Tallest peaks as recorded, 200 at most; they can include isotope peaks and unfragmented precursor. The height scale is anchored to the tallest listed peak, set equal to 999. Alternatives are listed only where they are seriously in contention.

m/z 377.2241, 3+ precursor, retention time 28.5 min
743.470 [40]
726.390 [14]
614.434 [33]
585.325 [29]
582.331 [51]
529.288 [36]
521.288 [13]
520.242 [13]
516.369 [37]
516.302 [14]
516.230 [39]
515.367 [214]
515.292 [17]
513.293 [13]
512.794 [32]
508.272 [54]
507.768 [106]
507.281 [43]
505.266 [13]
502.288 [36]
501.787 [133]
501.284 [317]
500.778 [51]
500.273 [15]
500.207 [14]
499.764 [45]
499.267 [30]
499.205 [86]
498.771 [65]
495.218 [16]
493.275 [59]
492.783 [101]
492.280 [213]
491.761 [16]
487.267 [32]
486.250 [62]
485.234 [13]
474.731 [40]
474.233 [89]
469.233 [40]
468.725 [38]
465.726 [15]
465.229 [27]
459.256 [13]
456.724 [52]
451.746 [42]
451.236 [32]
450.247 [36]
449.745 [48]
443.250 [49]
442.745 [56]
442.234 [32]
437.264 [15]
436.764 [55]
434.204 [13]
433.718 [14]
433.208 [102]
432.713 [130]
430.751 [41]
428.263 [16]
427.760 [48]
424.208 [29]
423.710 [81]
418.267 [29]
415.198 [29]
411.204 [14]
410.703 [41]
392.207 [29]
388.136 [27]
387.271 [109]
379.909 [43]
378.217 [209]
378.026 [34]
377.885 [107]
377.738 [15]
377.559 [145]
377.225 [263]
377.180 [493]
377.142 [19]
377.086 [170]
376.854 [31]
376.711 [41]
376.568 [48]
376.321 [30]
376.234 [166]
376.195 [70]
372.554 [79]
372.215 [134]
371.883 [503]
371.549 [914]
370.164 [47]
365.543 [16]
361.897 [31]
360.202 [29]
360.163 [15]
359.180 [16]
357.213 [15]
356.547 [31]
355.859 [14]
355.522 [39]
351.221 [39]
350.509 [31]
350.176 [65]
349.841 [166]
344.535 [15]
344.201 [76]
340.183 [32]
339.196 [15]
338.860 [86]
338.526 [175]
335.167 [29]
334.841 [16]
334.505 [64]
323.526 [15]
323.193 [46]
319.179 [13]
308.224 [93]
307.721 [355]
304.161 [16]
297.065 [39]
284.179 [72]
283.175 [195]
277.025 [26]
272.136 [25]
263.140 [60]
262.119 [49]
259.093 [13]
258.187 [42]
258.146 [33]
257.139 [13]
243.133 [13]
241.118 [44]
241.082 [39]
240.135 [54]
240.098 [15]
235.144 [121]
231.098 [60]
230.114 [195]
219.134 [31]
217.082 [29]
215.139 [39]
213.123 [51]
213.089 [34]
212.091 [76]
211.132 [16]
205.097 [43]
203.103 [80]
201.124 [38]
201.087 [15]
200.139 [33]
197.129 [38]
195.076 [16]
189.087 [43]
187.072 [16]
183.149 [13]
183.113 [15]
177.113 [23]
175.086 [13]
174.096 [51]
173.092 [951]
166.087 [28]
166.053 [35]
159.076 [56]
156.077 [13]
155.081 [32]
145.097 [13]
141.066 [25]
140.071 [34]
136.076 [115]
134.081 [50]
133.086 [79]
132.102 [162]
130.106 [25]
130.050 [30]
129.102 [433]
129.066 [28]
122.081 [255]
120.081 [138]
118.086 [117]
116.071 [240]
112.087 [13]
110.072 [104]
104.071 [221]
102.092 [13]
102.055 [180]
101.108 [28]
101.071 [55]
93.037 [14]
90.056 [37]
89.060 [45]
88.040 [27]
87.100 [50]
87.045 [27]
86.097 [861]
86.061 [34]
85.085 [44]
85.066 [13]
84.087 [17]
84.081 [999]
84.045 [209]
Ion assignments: Imm-E-18 (84.045), Imm-K-17 (84.081), Imm-K-17+i (85.085), Imm-L/I (86.097), Imm-L/I+i (87.100), a1 (101.108), Imm-E (102.055), Imm-R-17 (112.087), y1 (118.086), b2-18 (240.135), b2-17 (241.118), b2 (258.146), y4^2 (258.187), y5^2 (307.721), y5^2+i (308.224), internal EVK (357.213), b3-17 (370.164), precursor-17^3 (371.549), precursor-17^3+i (371.883), precursor-17^3+2i (372.215), precursor^3 (377.225), precursor^3+i (377.559), y3 (387.271), internal EEE (388.136), y7-18^2 (427.760), y7-18^2+i (428.263), y7^2 (436.764), y7^2+i (437.264), y8-18^2 (492.280), y8-18^2+i (492.783), b4-17 (499.205), b4-17+i (500.207), y8^2 (501.284), y8^2+i (501.787), y8^2+2i (502.288), y4 (515.367), b4 (516.230), y4+i (516.369), y5 (614.434), y6 (743.470)
First choice: KEEEVKRIV
Confidence: near certain
Explained intensity: 41%
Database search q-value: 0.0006
Protein: Myotubularin-related protein 12 (MTMR12, Q9C0I1)
Residues: 157-165
Species: Homo sapiens
Precursor neutral mass: 1128.650 Da
Order not fixed by the main ion series: R7-I8

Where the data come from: Biological source: Homo sapiens. Experimental condition: strain: HMy2.C1R transfected with HLA-B*40:02; material: B lymphoblastoid cells; extract: HLA class I-bound peptides (W6/32 immunoaffinity, acid elution). The samples were not digested with a protease. The fragmentation method was HCD, and the measurements were made on Q Exactive.